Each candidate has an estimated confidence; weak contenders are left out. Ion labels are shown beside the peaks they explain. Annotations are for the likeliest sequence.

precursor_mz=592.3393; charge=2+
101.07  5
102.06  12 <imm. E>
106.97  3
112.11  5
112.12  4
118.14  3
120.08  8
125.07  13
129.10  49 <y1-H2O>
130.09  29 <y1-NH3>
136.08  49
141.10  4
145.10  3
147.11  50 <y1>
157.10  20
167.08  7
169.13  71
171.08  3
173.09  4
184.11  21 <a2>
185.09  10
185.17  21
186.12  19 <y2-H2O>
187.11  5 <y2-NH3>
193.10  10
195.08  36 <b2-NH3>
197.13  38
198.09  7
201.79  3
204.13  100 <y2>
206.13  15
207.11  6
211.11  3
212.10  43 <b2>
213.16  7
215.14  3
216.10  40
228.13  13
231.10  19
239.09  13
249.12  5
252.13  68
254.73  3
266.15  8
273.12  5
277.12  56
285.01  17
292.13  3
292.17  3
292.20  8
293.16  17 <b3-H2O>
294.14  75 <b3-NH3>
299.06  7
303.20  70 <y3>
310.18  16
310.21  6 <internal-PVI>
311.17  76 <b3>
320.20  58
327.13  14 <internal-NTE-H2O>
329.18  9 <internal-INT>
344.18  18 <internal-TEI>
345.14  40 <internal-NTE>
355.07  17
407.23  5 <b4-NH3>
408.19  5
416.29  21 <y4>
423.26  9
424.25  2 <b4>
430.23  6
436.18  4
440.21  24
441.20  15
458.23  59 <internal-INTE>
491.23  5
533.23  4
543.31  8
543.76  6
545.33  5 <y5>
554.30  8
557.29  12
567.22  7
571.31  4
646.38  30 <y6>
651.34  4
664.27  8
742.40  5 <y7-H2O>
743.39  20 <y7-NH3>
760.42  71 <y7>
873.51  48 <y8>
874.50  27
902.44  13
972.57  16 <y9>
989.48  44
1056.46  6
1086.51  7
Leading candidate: NPVINTEIVGK
Match probability: 99%
Alternative assignments: none close
Mods: none | Elemental formula: C52H90N14O17 | Matched intensity: 52% | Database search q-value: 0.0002 | Neutral mass: 1182.664 Da | Order not shown by the fragments: N1-P2

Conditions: The sample: organism: Treponema pedis; material: cell pellet. Digestion was done with trypsin. Instrument: Q Exactive.